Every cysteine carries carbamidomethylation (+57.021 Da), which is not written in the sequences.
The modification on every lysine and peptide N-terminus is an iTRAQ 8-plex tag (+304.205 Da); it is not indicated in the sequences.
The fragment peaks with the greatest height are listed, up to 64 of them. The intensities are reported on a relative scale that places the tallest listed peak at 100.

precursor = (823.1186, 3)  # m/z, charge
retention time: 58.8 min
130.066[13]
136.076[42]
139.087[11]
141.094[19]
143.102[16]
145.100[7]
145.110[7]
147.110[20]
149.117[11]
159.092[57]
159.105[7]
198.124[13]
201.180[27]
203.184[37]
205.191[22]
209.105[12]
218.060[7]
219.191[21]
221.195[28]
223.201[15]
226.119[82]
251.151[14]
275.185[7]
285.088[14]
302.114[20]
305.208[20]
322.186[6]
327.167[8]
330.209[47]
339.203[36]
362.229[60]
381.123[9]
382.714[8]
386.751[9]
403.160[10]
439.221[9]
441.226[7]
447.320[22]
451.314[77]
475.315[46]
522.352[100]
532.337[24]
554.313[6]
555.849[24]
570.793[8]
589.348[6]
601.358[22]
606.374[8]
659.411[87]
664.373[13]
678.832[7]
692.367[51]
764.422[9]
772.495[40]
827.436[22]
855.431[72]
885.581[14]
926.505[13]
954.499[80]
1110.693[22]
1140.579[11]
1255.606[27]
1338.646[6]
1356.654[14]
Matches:
#1 GIGCYVWDTPQILHAK isolated at M+1 0.90
Modified residues: only the fixed ones; Molecular formula: C99[13C]14H176N28[15N]2O29S; Monoisotopic mass: 2465.3351 Da; Share of listed intensity explained: 76%; Backbone bonds with an ion: 14 of 15; Measured neutral mass: 2466.334 Da (M+1 peak); Order taken from the database: P10-Q11
Peak labels: {"y1": 451.314, "y2": 522.352, "y3": 659.411, "y3++": 330.209, "y4": 772.495, "y4++": 386.751, "y5": 885.581, "y7": 1110.693, "y7++": 555.849, "y8++": 606.374, "b1": 362.229, "b2": 475.315, "b3": 532.337, "b4": 692.367, "b5": 855.431, "b6": 954.499, "b7": 1140.579, "b8": 1255.606, "b9": 1356.654, "b9-H2O": 1338.646, "a2": 447.320, "a4": 664.373, "a5": 827.436, "a6": 926.505, "PQ-CO internal": 198.124, "HA internal": 209.105, "GC internal": 218.060, "PQ internal": 226.119, "LH internal": 251.151, "WD internal": 302.114, "LHA internal": 322.186, "TPQ internal": 327.167, "PQI internal": 339.203, "GCY internal": 381.123, "WDT internal": 403.160, "PQILH internal": 589.348, "imm Y": 136.076, "imm W": 159.092}

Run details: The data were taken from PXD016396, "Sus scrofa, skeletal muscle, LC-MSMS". This sample is of Sus scrofa domesticus origin. The sample: run type: fraction series; strain: Duroc x Landrace x Large White crossbred; material: longissimus dorsi skeletal muscle; multiplexed diets: control (1.31% lysine), lysine deficiency (0.83% lysine), lysine rescue, pooled reference; fraction: 8. Digestion: trypsin. Measured on Orbitrap Fusion (HCD).